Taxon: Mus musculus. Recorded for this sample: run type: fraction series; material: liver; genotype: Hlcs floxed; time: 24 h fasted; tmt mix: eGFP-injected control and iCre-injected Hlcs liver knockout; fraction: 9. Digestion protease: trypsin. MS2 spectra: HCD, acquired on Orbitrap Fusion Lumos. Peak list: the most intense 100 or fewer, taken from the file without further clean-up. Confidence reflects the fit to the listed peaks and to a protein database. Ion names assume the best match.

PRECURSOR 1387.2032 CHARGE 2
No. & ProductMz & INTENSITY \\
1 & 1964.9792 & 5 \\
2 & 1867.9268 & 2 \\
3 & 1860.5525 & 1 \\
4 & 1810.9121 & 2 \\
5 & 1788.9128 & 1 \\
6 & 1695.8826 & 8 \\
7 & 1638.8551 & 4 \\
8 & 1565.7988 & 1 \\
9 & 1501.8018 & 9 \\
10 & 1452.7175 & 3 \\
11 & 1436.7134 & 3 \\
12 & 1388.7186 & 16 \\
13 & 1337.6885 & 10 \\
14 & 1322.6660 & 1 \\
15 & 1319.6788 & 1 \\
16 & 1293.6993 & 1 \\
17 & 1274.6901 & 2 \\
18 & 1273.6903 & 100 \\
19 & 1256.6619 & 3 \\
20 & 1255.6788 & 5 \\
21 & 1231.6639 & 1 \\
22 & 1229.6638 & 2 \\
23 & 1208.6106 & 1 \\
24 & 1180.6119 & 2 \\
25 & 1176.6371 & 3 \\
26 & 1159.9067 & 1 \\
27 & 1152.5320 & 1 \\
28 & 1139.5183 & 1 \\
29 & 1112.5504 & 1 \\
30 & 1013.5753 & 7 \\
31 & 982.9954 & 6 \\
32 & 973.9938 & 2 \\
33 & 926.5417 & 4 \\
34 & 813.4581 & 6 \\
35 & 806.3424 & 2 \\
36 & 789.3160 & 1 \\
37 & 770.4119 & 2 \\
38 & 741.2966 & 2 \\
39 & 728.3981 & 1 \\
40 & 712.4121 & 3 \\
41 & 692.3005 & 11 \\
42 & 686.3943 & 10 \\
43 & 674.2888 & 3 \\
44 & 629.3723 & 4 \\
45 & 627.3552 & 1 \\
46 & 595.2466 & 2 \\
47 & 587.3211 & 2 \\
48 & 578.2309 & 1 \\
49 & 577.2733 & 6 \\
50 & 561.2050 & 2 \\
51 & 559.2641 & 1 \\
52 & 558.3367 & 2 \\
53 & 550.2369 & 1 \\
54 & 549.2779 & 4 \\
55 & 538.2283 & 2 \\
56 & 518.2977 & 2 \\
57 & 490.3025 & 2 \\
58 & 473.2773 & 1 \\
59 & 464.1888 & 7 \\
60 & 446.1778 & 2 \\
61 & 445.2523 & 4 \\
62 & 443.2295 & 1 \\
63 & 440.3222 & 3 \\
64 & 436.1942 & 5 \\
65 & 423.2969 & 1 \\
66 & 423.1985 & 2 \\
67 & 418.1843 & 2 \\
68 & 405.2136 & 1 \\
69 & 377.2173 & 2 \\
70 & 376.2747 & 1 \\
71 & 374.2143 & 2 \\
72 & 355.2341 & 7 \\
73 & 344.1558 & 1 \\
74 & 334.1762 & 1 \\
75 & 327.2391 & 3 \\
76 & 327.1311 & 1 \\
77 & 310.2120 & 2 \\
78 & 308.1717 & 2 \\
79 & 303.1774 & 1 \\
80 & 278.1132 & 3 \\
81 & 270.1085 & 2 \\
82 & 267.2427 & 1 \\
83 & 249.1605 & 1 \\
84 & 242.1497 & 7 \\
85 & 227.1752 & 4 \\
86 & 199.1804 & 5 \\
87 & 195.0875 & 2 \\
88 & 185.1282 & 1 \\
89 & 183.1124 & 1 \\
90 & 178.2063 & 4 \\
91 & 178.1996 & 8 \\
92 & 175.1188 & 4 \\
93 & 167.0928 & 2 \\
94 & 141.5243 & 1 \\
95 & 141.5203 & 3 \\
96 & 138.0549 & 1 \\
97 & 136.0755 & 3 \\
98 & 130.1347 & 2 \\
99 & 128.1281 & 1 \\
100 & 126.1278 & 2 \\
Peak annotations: {"175.1188": "y1", "303.1774": "y3", "374.2143": "y4", "445.2523": "y5", "558.3367": "y6", "629.3723": "y7", "1337.6885": "y13", "1452.7175": "y14", "1565.7988": "y15", "227.1752": "b2", "355.2341": "b4", "1208.6106": "b12", "1436.7134": "b14", "712.4121": "y8-CH4SO", "813.4581": "y9-CH4SO", "926.5417": "y10-CH4SO", "1013.5753": "y11-CH4SO", "1176.6371": "y12-CH4SO", "1273.6903": "y13-CH4SO", "1319.6788": "y13-H2O", "1388.7186": "y14-CH4SO", "1501.8018": "y15-CH4SO", "1638.8551": "y16-CH4SO", "1695.8826": "y17-CH4SO", "1810.9121": "y18-CH4SO", "1867.9268": "y19-CH4SO", "1964.9792": "y20-CH4SO", "728.3981": "b7-NH3", "199.1804": "a2", "327.2391": "a4", "1180.6119": "a12", "136.0755": "imm. Y", "126.1278": "tag reporter", "128.1281": "tag reporter", "130.1347": "tag reporter", "1274.6901": "y13-CH4SO isotope"}
Peptide matches: {"ILAGLYNPGDGHIDPYSLTM(+15.99)ALAAGAR": "high, 90%"}
Modifications: oxidation on M20
Formula: C123H193N33O38S
Theoretical neutral mass: 2772.3905 Da
Precursor mass error: +0.5 ppm
Bond coverage: 11 of 26
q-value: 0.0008
Species: Mus musculus
Observed mass: 2772.392 Da